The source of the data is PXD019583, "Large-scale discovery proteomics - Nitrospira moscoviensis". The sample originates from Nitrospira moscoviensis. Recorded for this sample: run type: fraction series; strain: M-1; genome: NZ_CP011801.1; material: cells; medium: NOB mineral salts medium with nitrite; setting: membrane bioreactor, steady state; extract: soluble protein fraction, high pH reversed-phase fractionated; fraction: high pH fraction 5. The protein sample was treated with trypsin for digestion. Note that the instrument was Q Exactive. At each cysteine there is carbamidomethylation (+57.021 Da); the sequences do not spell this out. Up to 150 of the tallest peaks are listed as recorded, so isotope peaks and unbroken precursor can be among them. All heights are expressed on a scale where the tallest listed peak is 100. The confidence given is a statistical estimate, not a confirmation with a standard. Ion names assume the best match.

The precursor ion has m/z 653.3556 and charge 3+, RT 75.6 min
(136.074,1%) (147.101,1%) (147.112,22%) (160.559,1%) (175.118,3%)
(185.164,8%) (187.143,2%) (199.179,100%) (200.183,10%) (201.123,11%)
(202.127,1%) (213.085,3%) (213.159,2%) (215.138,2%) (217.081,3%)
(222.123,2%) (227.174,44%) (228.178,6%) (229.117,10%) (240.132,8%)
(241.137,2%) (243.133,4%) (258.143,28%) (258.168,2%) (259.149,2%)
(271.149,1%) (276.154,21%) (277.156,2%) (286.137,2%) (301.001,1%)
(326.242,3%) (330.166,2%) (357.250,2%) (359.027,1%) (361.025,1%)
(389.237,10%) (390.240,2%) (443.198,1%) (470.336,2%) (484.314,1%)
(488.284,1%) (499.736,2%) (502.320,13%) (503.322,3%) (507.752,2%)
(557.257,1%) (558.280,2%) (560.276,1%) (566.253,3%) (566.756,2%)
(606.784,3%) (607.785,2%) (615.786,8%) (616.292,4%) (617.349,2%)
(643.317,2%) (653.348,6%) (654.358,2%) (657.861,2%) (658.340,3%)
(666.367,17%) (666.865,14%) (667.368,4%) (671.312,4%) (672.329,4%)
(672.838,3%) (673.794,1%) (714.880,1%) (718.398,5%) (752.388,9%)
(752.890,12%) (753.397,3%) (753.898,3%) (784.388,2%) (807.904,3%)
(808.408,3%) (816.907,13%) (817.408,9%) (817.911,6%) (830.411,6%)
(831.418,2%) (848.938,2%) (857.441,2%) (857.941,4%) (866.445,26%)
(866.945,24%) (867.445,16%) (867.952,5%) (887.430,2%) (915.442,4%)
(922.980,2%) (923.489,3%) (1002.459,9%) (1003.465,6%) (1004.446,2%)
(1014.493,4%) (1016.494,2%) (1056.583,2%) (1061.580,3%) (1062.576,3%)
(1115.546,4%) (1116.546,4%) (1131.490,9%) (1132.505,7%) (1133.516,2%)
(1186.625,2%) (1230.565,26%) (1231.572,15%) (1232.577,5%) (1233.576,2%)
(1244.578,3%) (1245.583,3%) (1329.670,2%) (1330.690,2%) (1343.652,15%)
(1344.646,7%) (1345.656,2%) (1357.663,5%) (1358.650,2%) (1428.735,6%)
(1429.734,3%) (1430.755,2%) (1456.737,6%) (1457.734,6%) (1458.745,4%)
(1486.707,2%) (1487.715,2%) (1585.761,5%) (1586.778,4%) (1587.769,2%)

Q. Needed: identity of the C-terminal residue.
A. That is lysine (K).

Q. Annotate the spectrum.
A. 147.112 is y1 +K | 276.154 is y2 +E | 389.237 is y3 +L | 502.320 is y4 +L | 617.349 is y5 +D | 718.398 is y6 +T | 1061.580 is y9 +PFV | 666.367 is y11^2 +NR | 752.388 is y13^2 +GD | 816.907 is y14^2 +E | 866.445 is y15^2 +V | 922.980 is y16^2 +I | 227.174 is b2 +II | 326.242 is b3 +V | 1456.737 is b13 | 258.143 is y2-H2O | 484.314 is y4-H2O | 1428.735 is y12-H2O | 714.880 is y12-H2O^2 | 807.904 is y14-H2O^2 | 857.441 is y15-H2O^2 | 199.179 is a2 | 185.164 is internal-IV-CO | 201.123 is internal-VT | 213.159 is internal-IV | 215.138 is internal-LE-CO | 217.081 is internal-TD | 229.117 is internal-VE | 243.133 is internal-LE | 271.149 is internal-NR | 286.137 is internal-VEG | 330.166 is internal-TDL | 443.198 is internal-GDNR | 200.183 is a2 isotope | 202.127 is internal-VT isotope | 228.178 is b2 isotope | 259.149 is y2-H2O isotope | 277.156 is y2 isotope | 390.240 is y3 isotope | 503.322 is y4 isotope | 666.865 is y11^2 isotope | 667.368 is y11^2 2nd isotope | 752.890 is y13^2 isotope | 753.397 is y13^2 2nd isotope | 753.898 is y13^2 3rd isotope | 808.408 is y14-H2O^2 isotope | 817.408 is y14^2 isotope | 817.911 is y14^2 2nd isotope | 857.941 is y15-H2O^2 isotope | 866.945 is y15^2 isotope | 867.445 is y15^2 2nd isotope | 867.952 is y15^2 3rd isotope | 923.489 is y16^2 isotope | 1062.576 is y9 isotope | 1429.734 is y12-H2O isotope | 1457.734 is b13 isotope | 1458.745 is b13 2nd isotope

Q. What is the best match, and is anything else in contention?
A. IIVEGDNRPFVTDLLEK
Confidence: 0.99
Could also be: none close

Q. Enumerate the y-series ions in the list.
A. y1, y2, y3, y4, y5, y6, y9, y11, y13, y14, y15 and y16.

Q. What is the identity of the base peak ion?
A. The signal at m/z 199.179 corresponds to a2, namely the first 2 residues (II), charge 1+, minus CO.

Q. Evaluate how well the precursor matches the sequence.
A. Computed m/z 653.3580, giving -3.6 ppm error.

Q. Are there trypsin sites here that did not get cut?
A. None present.